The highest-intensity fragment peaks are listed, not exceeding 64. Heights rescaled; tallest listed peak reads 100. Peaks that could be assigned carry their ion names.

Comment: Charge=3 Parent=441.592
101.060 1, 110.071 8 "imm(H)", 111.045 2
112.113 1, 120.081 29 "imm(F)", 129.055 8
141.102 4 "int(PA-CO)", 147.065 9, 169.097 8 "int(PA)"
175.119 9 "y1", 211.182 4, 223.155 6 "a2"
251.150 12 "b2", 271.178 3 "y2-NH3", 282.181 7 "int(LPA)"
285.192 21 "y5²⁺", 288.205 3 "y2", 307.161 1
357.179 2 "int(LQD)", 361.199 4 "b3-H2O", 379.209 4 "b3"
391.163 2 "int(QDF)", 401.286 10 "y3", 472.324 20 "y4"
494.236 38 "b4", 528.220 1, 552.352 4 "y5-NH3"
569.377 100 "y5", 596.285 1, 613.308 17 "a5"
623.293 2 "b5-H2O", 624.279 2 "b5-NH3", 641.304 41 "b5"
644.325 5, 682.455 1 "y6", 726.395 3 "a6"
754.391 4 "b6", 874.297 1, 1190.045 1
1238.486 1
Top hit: HLQDFLPALLR
Confidence: very high, 99%
Elemental formula: C62H99N17O15; Calculated monoisotopic mass: 1321.7507 Da; Matched intensity: 91%; Protein match: Exportin-T (SMACR_02296, A0A8S8ZLK7); Residues: 350-360; Species: Sordaria macrospora; Measured neutral mass: 1321.754 Da; Stretches of unproven order: H1-L2

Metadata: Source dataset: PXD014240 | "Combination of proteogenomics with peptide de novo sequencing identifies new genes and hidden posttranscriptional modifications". The sample was obtained from Sordaria macrospora. Conditions of this sample: strain: R19027 (wild type); genotype: wild type; genome: PRJNA391581; material: mycelium; time: 7 days; medium: BMM liquid medium; method: trypsin digestion, pH 8. Proteins were subjected to digestion with trypsin.